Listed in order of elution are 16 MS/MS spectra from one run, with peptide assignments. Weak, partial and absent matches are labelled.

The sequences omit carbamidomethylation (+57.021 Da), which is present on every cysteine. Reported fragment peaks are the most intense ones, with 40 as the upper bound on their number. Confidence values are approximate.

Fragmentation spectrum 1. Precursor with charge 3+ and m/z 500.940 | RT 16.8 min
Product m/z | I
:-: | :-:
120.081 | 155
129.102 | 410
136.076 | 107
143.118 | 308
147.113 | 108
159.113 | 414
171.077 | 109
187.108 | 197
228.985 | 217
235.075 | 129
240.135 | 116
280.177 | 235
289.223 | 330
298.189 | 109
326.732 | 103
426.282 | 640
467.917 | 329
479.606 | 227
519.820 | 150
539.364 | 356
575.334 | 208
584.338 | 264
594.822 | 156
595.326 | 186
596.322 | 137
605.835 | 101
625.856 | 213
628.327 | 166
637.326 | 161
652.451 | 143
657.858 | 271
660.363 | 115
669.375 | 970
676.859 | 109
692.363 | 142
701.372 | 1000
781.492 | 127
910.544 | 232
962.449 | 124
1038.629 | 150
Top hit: VSM[Oxidation]EKEELIHK[Methyl]K (probable)
Assigned peaks: 701.372: y11^2, 669.375: y11-CH4SO^2, 426.282: y3, 159.113: a2, 129.102: y1-H2O, 539.364: y4, 289.223: y2, 467.917: y11^3, 657.858: y10^2, 584.338: y9^2, 280.177: internal HK[Methyl], 910.544: y7, 479.606: prec-CH4SO^3, 625.856: y10-CH4SO^2, 575.334: y9-H2O^2, 187.108: b2, 1038.629: y8, 519.820: y8^2, 652.451: y5, 692.363: y11-H2O^2, 235.075: internal SM[Oxidation], 781.492: y6, 962.449: b8, 147.113: y1, 326.732: y5^2

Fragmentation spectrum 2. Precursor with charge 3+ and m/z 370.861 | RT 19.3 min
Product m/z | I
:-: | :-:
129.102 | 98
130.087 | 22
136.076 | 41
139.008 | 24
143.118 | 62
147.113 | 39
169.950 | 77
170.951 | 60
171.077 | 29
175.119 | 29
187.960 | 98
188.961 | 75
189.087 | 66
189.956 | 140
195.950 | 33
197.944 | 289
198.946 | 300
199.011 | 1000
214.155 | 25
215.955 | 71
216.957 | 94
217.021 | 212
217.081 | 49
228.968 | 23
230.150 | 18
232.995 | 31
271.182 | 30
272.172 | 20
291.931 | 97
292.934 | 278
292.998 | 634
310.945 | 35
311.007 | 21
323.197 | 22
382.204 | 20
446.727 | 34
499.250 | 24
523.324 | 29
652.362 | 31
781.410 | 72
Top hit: ISEEESK[Methyl]FK (outside chance)
Assigned peaks: 129.102: y1-H2O, 781.410: y6, 147.113: y1, 446.727: y7-H2O^2, 652.362: y5, 523.324: y4, 499.250: y8^2, 130.087: y1-NH3, 382.204: y6-H2O^2

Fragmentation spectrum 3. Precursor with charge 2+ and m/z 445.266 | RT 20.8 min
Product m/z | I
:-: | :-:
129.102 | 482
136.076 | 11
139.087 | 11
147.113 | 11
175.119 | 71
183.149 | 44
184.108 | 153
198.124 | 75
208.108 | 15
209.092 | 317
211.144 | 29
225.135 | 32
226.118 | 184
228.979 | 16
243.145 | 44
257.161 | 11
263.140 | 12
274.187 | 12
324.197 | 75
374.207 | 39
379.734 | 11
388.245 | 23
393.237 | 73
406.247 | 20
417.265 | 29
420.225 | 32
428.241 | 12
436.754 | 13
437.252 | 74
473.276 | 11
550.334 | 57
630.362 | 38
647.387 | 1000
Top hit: NKPIYVR (secure)
Assigned peaks: 647.387: y5, 226.118: b2-NH3, 324.197: y5^2, 437.252: y3, 175.119: y1, 550.334: y4, 243.145: b2, 183.149: internal PI-CO, 374.207: internal PIY, 630.362: y5-NH3, 420.225: y3-NH3, 225.135: b2-H2O, 211.144: internal PI, 388.245: y6^2, 436.754: prec-NH3^2, 274.187: y2, 263.140: internal YV, 379.734: y6-NH3^2, 136.076: imm. Y, 473.276: internal PIYV, 257.161: y2-NH3

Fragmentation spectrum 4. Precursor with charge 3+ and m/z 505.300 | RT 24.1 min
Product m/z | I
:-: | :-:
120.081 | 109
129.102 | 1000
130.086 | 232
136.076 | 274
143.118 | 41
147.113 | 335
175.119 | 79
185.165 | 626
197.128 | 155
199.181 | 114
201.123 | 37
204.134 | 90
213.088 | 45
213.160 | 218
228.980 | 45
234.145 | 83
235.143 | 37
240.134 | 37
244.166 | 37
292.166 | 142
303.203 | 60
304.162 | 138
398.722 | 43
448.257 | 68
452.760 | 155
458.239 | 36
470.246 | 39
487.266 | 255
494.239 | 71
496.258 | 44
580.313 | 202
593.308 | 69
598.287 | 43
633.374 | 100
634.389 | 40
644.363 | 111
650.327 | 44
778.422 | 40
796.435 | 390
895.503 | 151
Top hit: LLKPVK[Methyl]ISEEESK (outside chance); else LLKPVKISE[Methyl]EESK (outside chance); else LLKPVKISEE[Methyl]ESK (outside chance); else LLKPVKISEEE[Methyl]SK (outside chance)
Assigned peaks for the first candidate: 129.102: y1-H2O, 147.113: y1, 130.086: y1-NH3, 580.313: y10^2, 199.181: a2, 644.363: y11^2, 234.145: y2

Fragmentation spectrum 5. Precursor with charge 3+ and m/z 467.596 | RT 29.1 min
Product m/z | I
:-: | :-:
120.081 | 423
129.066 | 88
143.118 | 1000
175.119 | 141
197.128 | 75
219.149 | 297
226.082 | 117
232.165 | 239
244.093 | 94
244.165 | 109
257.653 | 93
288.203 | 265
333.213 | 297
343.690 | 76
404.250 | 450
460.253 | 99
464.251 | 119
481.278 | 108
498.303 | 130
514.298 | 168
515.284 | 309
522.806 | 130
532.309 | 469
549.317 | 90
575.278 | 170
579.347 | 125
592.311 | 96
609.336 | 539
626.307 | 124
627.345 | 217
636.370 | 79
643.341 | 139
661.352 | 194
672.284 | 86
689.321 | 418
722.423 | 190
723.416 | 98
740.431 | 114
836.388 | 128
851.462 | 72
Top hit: ENLK[Methyl]QLEQATK[Methyl]A (probable)
Assigned peaks: 609.336: b5-H2O, 532.309: y5, 404.250: y4, 515.284: y5-NH3, 333.213: y3, 232.165: y2, 627.345: b5, 661.352: y6, 722.423: b6-H2O, 514.298: y5-H2O, 643.341: y6-H2O, 498.303: internal NLK[Methyl]Q, 522.806: y9^2, 579.347: y10^2, 226.082: b2-H2O, 740.431: b6, 244.165: internal TK[Methyl], 481.278: b4-H2O, 244.093: b2, 257.653: y5-H2O^2, 636.370: y11^2, 851.462: b7-H2O

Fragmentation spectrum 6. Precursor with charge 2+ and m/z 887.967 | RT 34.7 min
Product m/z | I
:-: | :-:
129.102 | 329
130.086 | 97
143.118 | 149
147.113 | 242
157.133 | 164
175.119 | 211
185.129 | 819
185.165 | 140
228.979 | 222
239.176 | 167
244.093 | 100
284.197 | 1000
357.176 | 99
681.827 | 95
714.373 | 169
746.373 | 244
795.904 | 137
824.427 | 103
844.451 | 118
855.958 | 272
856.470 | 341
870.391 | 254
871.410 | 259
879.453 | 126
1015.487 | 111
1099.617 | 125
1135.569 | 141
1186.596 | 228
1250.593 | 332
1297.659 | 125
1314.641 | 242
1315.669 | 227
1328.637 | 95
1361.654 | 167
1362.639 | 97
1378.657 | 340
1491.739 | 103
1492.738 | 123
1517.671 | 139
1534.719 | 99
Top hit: LAVIQDEEEAK[Methyl]AM[Oxidation]GIK (outside chance); else LAVIQDE[Methyl]EEAKAM[Oxidation]GIK (outside chance); else LAVIQDEE[Methyl]EAKAM[Oxidation]GIK (outside chance); else LAVIQDEEE[Methyl]AKAM[Oxidation]GIK (outside chance)
Assigned peaks for the first candidate: 284.197: b3, 185.129: b2, 1378.657: y12, 1250.593: y11, 129.102: y1-H2O, 746.373: y13^2, 147.113: y1, 1186.596: y11-CH4SO, 714.373: y13-CH4SO^2, 157.133: a2, 1135.569: y10, 795.904: y14^2, 879.453: prec-NH3^2, 1492.738: y13 13C, 1491.739: y13, 244.093: internal QD, 357.176: internal IQD, 130.086: y1-NH3

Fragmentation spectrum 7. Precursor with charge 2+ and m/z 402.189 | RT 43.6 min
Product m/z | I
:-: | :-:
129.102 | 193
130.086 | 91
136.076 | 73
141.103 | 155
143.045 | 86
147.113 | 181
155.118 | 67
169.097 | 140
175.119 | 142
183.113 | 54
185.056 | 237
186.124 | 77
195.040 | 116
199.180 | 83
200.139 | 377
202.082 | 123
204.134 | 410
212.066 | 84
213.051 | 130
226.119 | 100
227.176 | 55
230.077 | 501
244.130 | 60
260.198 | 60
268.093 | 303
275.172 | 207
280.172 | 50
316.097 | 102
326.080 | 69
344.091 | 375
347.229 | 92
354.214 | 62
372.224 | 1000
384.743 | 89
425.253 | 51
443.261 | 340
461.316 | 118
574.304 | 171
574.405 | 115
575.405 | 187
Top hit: DNMAPAGK (secure)
Assigned peaks: 372.224: y4, 230.077: b2, 204.134: y2, 344.091: b3-NH3, 443.261: y5, 275.172: y3, 129.102: y1-H2O, 147.113: y1, 574.304: y6, 141.103: internal AP-CO, 169.097: internal AP, 213.051: b2-NH3, 202.082: a2, 226.119: internal PAG, 130.086: y1-NH3, 212.066: b2-H2O, 186.124: y2-H2O, 354.214: y4-H2O

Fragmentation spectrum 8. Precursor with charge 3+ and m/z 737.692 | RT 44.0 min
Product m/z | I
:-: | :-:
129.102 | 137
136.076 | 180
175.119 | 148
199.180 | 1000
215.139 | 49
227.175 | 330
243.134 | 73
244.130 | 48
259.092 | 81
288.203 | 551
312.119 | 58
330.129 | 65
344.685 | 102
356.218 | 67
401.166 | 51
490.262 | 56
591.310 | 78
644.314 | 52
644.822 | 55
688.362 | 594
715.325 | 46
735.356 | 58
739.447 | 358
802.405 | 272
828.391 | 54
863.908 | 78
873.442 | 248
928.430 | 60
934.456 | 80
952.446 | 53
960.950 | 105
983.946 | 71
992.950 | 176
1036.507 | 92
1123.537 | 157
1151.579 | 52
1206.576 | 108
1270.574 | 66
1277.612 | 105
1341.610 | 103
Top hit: LIEEAAEKAMSYANPTSDIR isolated at M+2 (probable)
Assigned peaks: 199.180: a2, 688.362: y6, 288.203: y2, 227.175: b2, 802.405: y7, 873.442: y8, 136.076: imm. Y, 1123.537: y10, 175.119: y1, 344.685: y6^2, 1036.507: y9, 259.092: internal EE, 591.310: y5, 243.134: internal IE, 356.218: b3, 330.129: internal EEA, 312.119: internal EEA-H2O, 490.262: y4, 952.446: b18-H2O^2, 401.166: internal EEAA, 215.139: internal IE-CO

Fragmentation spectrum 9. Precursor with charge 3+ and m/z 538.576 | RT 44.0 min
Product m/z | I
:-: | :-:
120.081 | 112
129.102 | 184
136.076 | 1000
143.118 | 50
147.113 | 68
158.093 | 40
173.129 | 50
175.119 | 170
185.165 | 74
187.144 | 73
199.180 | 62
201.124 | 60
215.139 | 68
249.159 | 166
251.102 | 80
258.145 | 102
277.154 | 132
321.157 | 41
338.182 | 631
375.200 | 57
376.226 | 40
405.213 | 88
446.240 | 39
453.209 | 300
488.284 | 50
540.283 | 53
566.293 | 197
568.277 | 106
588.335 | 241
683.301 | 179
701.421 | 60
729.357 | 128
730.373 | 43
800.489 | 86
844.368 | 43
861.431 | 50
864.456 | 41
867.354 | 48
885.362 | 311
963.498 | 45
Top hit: no confident match

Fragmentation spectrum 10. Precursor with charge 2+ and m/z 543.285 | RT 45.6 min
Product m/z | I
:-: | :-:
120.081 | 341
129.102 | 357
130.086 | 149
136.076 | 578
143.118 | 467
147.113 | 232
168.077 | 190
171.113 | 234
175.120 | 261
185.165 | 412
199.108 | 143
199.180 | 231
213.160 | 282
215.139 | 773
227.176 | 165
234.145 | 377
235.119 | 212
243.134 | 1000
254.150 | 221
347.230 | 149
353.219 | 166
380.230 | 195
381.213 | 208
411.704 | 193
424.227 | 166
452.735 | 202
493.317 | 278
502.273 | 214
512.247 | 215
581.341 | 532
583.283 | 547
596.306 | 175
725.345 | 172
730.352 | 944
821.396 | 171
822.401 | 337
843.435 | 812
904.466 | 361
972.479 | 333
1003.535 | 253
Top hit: none found

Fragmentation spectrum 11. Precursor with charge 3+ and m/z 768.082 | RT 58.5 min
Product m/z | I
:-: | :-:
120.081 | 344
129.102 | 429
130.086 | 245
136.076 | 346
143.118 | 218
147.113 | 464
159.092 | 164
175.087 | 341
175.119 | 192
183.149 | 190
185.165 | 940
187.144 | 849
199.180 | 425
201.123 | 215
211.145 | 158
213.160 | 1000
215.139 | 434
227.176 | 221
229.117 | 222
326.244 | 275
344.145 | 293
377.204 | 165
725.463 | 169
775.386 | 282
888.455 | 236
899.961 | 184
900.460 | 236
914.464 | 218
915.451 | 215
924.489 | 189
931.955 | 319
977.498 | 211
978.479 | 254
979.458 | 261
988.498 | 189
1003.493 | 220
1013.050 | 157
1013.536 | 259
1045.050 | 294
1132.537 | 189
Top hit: IVLLSTIDRPM[Oxidation]QIGNAWTEK isolated at M+1 (favoured); else IVLLSTIDRPMQIGNAW[Oxidation]TEK isolated at M+1 (outside chance)
Assigned peaks for the first candidate: 213.160: b2, 185.165: a2, 147.113: y1, 129.102: y1-H2O, 931.955: y16^2, 1045.050: y18^2, 326.244: b3, 1013.536: b18^2, 130.086: y1-NH3, 900.460: y8-H2O, 988.498: y17^2, 899.961: y16-CH4SO^2, 377.204: y3, 159.092: imm. W

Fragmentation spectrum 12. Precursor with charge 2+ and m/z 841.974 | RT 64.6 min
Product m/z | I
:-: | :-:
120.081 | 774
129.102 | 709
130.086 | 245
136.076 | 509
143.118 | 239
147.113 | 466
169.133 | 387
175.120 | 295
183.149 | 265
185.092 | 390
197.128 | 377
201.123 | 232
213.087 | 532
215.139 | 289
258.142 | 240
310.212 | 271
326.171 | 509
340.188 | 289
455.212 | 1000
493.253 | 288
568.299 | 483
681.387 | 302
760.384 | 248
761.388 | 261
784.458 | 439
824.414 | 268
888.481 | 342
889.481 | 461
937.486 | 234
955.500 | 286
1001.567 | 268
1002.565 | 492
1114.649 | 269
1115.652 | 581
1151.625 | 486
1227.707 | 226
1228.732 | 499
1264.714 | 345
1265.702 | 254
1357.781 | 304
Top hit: DLPELEK[Methyl]ELARLSR (outside chance); else DLPELE[Methyl]KELARLSR (outside chance); else DLPELEKE[Methyl]LARLSR (outside chance)
Assigned peaks for the first candidate: 455.212: b4, 1115.652: y9, 326.171: b3, 1228.732: y10, 568.299: b5, 784.458: y13^2, 1357.781: y11, 175.120: y1, 340.188: internal LPE, 201.123: a2

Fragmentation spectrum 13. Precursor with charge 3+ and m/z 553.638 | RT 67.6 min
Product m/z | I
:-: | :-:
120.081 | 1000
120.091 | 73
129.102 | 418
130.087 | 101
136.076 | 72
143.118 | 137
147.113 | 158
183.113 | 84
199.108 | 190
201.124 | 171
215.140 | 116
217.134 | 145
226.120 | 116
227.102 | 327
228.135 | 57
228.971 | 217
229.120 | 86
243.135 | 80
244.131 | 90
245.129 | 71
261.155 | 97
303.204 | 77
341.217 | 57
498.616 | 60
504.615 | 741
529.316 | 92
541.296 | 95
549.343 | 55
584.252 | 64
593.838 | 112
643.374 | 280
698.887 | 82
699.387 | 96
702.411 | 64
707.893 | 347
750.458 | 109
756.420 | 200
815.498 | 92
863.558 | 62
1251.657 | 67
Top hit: FPEVEE[Methyl]VLKEIANK (favoured); else FPEVE[Methyl]EVLKEIANK (outside chance)
Assigned peaks for the first candidate: 120.081: imm. F, 504.615: y13^3, 129.102: y1-H2O, 707.893: y12^2, 227.102: internal PE, 643.374: y11^2, 756.420: y13^2, 199.108: internal PE-CO, 201.124: internal EV-CO, 147.113: y1, 217.134: a2, 215.140: internal E[Methyl]V-CO, 593.838: y10^2, 130.087: y1-NH3, 261.155: y2, 699.387: y12-NH3^2, 815.498: y7, 529.316: y9^2, 244.131: y2-NH3, 229.120: internal EV, 698.887: y12-H2O^2, 243.135: internal E[Methyl]V, 245.129: b2, 702.411: y6

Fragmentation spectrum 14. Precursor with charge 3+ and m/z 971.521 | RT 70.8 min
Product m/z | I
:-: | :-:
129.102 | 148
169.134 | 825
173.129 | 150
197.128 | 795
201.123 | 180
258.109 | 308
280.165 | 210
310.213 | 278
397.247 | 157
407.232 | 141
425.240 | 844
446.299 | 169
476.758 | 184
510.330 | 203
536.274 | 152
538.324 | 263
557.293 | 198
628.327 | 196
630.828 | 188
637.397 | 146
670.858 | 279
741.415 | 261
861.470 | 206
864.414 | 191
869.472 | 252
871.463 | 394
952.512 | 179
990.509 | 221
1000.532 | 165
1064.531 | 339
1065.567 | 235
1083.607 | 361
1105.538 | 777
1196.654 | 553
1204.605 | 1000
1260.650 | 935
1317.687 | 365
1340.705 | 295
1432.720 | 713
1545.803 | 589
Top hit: KAEEVALQTIQEIAQPISINDVELMK isolated at M+2 (favoured); else KAEEVALQTIQEIAQPISIN[Deamidated]DVELMK isolated at M+1 (outside chance)
Assigned peaks for the first candidate: 1260.650: b23^2, 1083.607: b10, 1340.705: b12, 670.858: b12^2, 741.415: b7, 869.472: b8, 557.293: b5, 628.327: b6, 476.758: b9-H2O^2, 952.512: b9-H2O, 129.102: y1-H2O

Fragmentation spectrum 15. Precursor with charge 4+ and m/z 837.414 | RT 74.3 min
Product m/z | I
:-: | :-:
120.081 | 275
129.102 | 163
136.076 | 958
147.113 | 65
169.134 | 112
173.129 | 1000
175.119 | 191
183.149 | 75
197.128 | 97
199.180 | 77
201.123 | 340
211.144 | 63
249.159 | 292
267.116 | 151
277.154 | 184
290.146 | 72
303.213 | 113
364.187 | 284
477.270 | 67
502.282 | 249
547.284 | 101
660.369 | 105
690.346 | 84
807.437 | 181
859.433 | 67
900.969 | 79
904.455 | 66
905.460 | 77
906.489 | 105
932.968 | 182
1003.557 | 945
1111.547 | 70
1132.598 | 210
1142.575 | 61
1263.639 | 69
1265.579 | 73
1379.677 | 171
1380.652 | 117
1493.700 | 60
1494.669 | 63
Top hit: SIYLVDEAPHPLLSDGFDNMEPVFLK[Formyl]EDK (uncertain)
Assigned peaks: 173.129: a2, 136.076: imm. Y, 1003.557: y8, 201.123: b2, 364.187: b3, 120.081: imm. F, 502.282: y8^2, 1132.598: y9, 807.437: y6, 129.102: y1-H2O, 169.134: internal PV-CO, 660.369: y5, 906.489: y7, 547.284: y4, 197.128: internal PV, 183.149: internal PL-CO, 1111.547: y19^2, 1263.639: y10, 477.270: b4, 147.113: y1, 211.144: internal PL

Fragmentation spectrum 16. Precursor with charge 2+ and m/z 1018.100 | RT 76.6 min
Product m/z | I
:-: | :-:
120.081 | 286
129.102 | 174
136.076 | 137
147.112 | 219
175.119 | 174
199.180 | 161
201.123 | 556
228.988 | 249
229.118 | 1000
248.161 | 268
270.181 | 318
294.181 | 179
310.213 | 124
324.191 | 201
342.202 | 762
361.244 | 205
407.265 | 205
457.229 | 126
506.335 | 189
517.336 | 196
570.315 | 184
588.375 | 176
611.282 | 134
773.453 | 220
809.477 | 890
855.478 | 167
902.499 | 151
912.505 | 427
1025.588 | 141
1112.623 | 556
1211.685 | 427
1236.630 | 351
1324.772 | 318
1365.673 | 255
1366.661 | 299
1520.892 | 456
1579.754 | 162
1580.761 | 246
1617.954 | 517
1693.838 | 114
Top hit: LGVFPPVLVSIGPYLLGHR isolated at M+1 (secure)
Assigned peaks: 809.477: y15^2, 201.123: internal SI, 1112.623: y10, 1617.954: y15, 1520.892: y14, 912.505: y8, 1211.685: y11, 270.181: b3, 1324.772: y12, 120.081: imm. F, 407.265: internal PPVL, 506.335: internal PPVLV, 294.181: internal PPV, 175.119: y1, 855.478: y7, 1025.588: y9, 136.076: imm. Y, 310.213: internal PVL

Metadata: The sample: organism: Metallosphaera javensis; material: whole cells; treatment: none (host monoculture). The sample was digested using trypsin. Precursors were fragmented using HCD; instrument: Orbitrap Exploris 480.